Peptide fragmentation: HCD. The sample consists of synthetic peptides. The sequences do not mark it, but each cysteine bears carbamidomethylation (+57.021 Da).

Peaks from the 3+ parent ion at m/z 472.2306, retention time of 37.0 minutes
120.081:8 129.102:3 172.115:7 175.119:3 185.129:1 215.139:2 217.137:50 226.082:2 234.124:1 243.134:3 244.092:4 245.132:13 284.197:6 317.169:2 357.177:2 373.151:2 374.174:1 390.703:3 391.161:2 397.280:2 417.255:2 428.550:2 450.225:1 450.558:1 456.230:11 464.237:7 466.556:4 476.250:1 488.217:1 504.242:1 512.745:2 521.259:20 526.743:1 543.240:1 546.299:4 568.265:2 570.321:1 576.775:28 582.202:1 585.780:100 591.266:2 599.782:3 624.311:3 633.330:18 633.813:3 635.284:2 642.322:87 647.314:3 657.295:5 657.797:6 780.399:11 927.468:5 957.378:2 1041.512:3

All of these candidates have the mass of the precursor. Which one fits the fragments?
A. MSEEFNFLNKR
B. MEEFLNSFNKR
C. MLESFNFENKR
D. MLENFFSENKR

Candidate D, MLENFFSENKR. Match counts for b and y ions: 3 for A, 3 for B, 9 for C and 17 for D.

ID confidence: 0.99
Fragment assignments:
ion	m/z
y9++	585.780
y10++	642.322
a2	217.137
y9-H2O++	576.775
y8++	521.259
y5	633.330
b2	245.132
y6	780.399
imm(F)	120.081
y7++	464.237
y7	927.468
precursor-NH3+++	466.556
y4	546.299
internal EN	244.092
y1	175.119
y10-NH3++	633.813
internal LE	243.134
y6++	390.703
y8	1041.512
y3	417.255
internal ENF	391.161
y5++	317.169
internal LEN	357.177
y10+++	428.550
internal ENF-H2O	373.151
b5	635.284
y8-NH3++	512.745
internal EN-H2O	226.082
internal LE-CO	215.139
internal LENF	504.242
b3	374.174
b4	488.217